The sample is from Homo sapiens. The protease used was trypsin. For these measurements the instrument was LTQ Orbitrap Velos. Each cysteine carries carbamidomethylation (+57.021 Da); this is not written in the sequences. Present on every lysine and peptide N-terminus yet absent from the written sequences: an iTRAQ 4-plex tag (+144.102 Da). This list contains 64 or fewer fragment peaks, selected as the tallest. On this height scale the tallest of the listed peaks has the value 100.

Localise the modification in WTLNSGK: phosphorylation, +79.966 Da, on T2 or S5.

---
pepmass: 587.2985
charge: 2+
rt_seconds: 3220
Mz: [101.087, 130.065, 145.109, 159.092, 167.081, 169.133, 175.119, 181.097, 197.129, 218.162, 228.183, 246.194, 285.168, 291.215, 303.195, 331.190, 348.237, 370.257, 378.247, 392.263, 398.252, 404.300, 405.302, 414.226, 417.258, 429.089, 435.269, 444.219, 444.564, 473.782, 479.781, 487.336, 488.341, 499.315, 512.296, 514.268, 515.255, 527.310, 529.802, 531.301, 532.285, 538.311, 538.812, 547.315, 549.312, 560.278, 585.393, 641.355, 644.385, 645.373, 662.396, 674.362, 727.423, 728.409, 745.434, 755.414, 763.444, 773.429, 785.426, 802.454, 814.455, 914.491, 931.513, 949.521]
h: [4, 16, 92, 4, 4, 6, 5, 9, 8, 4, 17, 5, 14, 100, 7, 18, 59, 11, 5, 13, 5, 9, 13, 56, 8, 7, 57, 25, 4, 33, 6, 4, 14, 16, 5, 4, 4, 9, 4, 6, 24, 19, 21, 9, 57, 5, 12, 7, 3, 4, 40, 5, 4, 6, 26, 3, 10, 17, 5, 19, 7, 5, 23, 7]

The site turns out to be T2: WT(+79.97)LNSGK. y3 at 435.269, y4 at 549.312 and y5 at 662.396 will fit T2 but will not fit S5.

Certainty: 99%
Peaks accounted for:
y1 291.215
tag ion 145.109
y2 348.237
y3 435.269
y4 549.312
b2-H3PO4 414.226
y5 662.396
y6-H3PO4 745.434
y4-NH3 532.285
precursor-H3PO4 2+ M+1 538.812
precursor-H3PO4 2+ 538.311
b1 331.190
b3-H3PO4 527.310
y3-H2O 417.258
a1 303.195
b4-H3PO4 641.355
y4-H2O 531.301
y5-NH3 645.373
imm. W 159.092
y5-H2O 644.385